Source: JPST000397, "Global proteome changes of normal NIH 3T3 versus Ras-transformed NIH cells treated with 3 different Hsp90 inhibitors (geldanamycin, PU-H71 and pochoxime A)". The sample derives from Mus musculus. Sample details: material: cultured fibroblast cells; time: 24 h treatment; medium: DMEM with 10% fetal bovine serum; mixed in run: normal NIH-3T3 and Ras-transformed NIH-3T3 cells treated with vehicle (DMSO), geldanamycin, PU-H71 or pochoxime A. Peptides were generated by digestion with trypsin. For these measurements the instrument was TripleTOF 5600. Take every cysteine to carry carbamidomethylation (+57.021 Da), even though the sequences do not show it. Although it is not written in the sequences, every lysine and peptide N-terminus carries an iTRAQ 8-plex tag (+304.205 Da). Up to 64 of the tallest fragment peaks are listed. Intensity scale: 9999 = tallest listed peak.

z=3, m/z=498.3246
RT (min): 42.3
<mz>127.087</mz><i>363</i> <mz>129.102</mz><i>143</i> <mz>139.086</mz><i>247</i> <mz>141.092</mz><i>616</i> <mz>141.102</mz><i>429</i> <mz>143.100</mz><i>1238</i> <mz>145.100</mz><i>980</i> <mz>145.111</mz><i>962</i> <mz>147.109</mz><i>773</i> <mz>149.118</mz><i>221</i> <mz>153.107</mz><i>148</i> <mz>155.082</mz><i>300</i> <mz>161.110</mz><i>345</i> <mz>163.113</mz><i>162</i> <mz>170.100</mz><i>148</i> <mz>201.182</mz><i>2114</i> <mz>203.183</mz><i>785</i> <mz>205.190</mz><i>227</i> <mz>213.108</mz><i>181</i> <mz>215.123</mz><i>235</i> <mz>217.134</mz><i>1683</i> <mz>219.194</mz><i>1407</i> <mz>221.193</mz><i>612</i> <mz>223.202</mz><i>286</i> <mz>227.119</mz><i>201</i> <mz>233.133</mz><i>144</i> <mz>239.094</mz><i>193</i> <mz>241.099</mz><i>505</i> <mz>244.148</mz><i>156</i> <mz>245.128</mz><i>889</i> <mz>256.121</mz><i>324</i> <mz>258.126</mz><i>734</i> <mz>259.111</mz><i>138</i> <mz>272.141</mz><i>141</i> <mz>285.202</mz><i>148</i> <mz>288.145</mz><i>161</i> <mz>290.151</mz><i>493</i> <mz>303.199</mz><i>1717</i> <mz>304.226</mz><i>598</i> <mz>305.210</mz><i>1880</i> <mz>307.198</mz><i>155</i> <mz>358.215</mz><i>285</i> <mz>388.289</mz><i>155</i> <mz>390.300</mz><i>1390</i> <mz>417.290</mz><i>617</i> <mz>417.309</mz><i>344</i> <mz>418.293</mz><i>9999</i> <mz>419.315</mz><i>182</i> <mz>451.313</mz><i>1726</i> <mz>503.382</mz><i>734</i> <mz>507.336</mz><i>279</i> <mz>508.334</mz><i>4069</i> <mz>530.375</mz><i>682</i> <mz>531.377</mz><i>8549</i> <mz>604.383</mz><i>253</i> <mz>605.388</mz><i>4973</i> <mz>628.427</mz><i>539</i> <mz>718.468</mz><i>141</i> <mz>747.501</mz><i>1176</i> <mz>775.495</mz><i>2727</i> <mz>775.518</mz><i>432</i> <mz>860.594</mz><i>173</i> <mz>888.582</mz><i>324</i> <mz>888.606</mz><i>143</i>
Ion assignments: internal-PF (245.128), y3²⁺ (303.199), whole tag (305.210), a1 (390.300), b1 (418.293), y1 (451.313), a2 (503.382), y2 (508.334), b2 (531.377), y3 (605.388), b3 (628.427), y4 (718.468), a4 (747.501), b4 (775.495), b5 (888.582)
Possible identities: {"IIPFLPGK": "99%"}
PTMs: only the fixed ones; Formula: C59[13C]14H121N15[15N]2O15; Calculated monoisotopic mass: 1491.9638 Da; Precursor error: -7.9 ppm; Share of listed intensity explained: 65%; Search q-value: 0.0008